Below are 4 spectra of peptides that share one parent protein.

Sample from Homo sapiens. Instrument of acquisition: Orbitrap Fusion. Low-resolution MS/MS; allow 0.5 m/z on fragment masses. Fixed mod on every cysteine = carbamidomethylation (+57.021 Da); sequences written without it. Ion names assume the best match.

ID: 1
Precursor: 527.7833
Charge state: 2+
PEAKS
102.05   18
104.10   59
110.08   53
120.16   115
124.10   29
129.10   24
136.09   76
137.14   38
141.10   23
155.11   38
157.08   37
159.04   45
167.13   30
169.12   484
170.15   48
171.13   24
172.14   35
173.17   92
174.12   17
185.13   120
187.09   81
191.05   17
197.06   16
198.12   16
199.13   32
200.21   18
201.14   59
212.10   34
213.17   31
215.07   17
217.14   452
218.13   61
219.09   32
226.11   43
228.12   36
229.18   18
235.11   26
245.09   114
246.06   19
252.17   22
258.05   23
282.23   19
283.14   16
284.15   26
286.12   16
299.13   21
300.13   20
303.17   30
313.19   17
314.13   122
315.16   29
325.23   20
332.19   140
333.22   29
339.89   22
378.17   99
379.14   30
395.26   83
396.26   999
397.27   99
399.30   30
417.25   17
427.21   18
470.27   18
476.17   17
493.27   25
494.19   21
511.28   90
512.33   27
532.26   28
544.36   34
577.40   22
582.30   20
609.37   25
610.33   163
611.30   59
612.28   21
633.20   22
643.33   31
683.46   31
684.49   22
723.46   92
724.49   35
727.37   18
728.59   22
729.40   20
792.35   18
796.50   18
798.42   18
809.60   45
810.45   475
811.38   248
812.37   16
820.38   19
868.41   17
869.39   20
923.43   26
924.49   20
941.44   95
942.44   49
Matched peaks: 185.13 y1 +R(+10.01), 299.13 y2 +N, 396.26 y3 +P, 511.28 y4 +D, 610.33 y5 +V, 723.46 y6 +I, 810.45 y7 +S, 941.44 y8 +M, 245.09 b2 +IM, 332.19 b3 +S, 544.36 b5 +IV, 167.13 y1-H2O, 378.17 y3-H2O, 493.27 y4-H2O, 923.43 y8-H2O, 314.13 b3-H2O, 217.14 a2, 104.10 immonium M, 397.27 y3 iso1, 512.33 y4 iso1, 611.30 y5 iso1, 724.49 y6 iso1, 811.38 y7 iso1, 942.44 y8 iso1
Candidate: IMSIVDPNR(+10.01) (99%)

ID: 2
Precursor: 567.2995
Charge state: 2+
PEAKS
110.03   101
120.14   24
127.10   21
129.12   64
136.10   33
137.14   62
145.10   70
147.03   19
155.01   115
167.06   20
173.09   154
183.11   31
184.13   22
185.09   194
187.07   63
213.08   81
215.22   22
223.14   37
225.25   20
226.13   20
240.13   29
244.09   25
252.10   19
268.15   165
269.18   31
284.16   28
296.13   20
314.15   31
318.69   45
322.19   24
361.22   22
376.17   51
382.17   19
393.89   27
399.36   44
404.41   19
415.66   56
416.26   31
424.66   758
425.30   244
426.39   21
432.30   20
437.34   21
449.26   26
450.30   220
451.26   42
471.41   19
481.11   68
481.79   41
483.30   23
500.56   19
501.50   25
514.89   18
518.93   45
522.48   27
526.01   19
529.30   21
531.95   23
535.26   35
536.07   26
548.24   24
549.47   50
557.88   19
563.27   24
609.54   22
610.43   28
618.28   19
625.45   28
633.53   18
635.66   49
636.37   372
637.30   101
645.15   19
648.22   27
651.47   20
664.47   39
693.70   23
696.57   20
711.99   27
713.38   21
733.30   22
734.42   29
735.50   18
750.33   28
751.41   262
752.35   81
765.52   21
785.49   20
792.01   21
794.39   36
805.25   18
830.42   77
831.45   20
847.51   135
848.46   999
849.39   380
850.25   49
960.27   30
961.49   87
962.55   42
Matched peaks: 185.09 y1 +R(+10.01), 314.15 y2 +E, 450.30 y3 +K(+8.01), 636.37 y5 +AD, 751.41 y6 +D, 848.46 y7 +P, 424.66 y7 2+, 961.49 y8 +L, 173.09 b2 +AT, 830.42 y7-H2O, 155.01 b2-H2O, 268.15 b3-H2O, 145.10 a2, 451.26 y3 iso1, 637.30 y5 iso1, 752.35 y6 iso1, 849.39 y7 iso1, 962.55 y8 iso1
Candidate: ATLPDADK(+8.01)ER(+10.01) (99%)

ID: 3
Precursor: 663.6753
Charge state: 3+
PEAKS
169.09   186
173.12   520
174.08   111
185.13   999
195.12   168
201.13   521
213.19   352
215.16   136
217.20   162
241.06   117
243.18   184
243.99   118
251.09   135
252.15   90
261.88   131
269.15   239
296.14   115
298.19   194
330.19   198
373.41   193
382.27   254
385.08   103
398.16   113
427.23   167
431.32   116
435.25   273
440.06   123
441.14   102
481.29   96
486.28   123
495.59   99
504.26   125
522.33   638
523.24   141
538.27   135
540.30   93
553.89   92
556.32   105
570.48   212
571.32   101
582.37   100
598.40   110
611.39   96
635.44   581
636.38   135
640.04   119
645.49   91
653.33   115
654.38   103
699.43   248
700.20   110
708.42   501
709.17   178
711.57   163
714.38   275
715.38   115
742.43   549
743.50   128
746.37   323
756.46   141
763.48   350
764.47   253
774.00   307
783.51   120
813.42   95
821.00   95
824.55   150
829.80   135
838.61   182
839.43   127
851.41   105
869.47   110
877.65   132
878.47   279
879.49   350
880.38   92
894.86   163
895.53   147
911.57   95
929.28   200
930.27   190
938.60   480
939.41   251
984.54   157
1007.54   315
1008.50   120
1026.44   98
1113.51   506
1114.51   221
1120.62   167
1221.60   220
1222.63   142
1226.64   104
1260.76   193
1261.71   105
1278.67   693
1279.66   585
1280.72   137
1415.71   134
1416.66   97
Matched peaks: 185.13 y1 +R(+10.01), 298.19 y2 +L, 435.25 y3 +H, 522.33 y4 +S, 261.88 y4 2+, 635.44 y5 +L, 763.48 y6 +Q, 382.27 y6 2+, 878.47 y7 +D, 1007.54 y8 +E, 1120.62 y9 +L, 1221.60 y10 +T, 611.39 y10 2+, 1278.67 y11 +G, 640.04 y11 2+, 1415.71 y12 +H, 708.42 y12 2+, 774.00 y13 2+ +M, 838.61 y14 2+ +E, 938.60 y16 2+ +SI, 201.13 b2 +IS, 869.47 b8, 1226.64 b11 +LED, 851.41 b8-H2O, 173.12 a2, 504.26 y8 2+ or y4-H2O, 556.32 b10 2+ or b5-H2O, 523.24 y4 iso1, 636.38 y5 iso1, 1008.50 y8 iso1, 1222.63 y10 iso1, 1279.66 y11 iso1, 1416.66 y12 iso1
Candidate: ISIEMHGTLEDQLSHLR(+10.01) (99%)

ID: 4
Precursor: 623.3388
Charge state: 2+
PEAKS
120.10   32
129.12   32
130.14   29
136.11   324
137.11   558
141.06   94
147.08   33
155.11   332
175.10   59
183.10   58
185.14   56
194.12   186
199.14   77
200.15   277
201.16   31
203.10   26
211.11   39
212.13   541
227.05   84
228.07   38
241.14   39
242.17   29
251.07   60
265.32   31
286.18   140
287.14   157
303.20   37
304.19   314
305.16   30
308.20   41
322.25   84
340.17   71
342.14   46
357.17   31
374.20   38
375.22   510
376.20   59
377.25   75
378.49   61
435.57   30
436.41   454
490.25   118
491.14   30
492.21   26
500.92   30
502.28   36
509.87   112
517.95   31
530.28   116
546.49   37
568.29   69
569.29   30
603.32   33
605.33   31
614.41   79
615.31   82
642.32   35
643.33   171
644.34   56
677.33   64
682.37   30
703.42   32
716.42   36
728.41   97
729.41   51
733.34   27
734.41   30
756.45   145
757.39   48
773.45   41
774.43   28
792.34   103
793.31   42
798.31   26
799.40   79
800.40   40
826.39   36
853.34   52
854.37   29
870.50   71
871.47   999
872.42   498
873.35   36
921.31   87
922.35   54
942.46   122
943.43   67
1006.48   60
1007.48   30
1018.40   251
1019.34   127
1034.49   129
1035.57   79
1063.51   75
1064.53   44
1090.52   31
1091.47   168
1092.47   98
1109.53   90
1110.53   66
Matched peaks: 155.11 y1 +K(+8.01), 212.13 y2 +G, 375.22 y3 +Y, 490.25 y4 +D, 603.32 y5 +I, 716.42 y6 +L, 942.46 y8 +PE, 304.19 b2 +HR(+10.01), 530.28 b4 +PE, 643.33 b5 +L, 322.25 b5 2+, 756.45 b6 +I, 871.47 b7 +D, 436.41 b7 2+, 1034.49 b8 +Y, 1091.47 b9 +G, 137.11 y1-H2O, 194.12 y2-H2O, 357.17 y3-H2O, 1090.52 y9-H2O, 286.18 b2-H2O, 287.14 b2-NH3, 502.28 a4, 728.41 a6, 1006.48 a8, 1063.51 a9, 136.11 immonium Y, 376.20 y3 iso1, 491.14 y4 iso1, 644.34 b5 iso1, 757.39 b6 iso1, 872.42 b7 iso1, 943.43 y8 iso1, 1035.57 b8 iso1, 1092.47 b9 iso1
Candidate: HR(+10.01)PELIDYGK(+8.01) (99%)

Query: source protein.
Alpha-actinin-1 (ACTN1, P12814).

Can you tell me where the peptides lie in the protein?
HRPELIDYGK (186-195), ATLPDADKER (556-565), ISIEMHGTLEDQLSHLR (656-672), IMSIVDPNR (795-803).

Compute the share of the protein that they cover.
5% coverage, from 46 of 892 residues.